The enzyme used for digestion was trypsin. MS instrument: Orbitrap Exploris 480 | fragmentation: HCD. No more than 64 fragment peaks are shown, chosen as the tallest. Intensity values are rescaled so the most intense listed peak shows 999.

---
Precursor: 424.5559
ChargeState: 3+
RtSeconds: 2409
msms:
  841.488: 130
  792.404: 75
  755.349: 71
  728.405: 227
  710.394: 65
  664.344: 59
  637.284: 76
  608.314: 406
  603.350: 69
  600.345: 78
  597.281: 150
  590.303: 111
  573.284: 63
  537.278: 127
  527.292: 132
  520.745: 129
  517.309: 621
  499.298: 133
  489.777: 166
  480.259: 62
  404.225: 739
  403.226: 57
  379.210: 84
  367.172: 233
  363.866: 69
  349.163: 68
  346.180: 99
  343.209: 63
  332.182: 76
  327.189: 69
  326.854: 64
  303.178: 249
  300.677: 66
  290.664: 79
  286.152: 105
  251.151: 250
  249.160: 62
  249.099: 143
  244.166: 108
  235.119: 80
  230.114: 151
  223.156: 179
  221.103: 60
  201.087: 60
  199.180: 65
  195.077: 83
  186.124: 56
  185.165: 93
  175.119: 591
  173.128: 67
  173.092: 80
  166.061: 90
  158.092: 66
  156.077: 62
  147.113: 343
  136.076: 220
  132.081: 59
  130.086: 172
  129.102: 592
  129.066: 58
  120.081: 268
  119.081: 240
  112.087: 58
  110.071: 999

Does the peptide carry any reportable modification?
Yes, the peptide carries oxidation on M7.

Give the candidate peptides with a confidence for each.
TQHLGAM[Oxidation]LTQR, firm, 99%

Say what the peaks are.
110.071 immonium H, 112.087 immonium R-NH3, 129.066 GA internal, 158.092 y1-NH3+, 175.119 y1+, 223.156 HL-CO internal, 230.114 b2+, 251.151 HL internal, 286.152 y2-NH3+, 303.178 y2+, 349.163 b3-H2O+, 367.172 b3+, 379.210 QHL internal, 403.226 parent-CH4SO+++, 404.225 y3+, 480.259 b4+, 499.298 y4-H2O+, 517.309 y4+, 537.278 b5+, 590.303 b6-H2O+, 600.345 y5-CH4SO+, 608.314 b6+, 664.344 y5+, 728.405 y7-CH4SO+, 755.349 b7+, 792.404 y7+, 841.488 y8-CH4SO+

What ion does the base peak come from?
m/z 110.071, ion immonium H, the immonium ion of histidine.

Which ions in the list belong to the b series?
b2, b3, b4, b5, b6 and b7.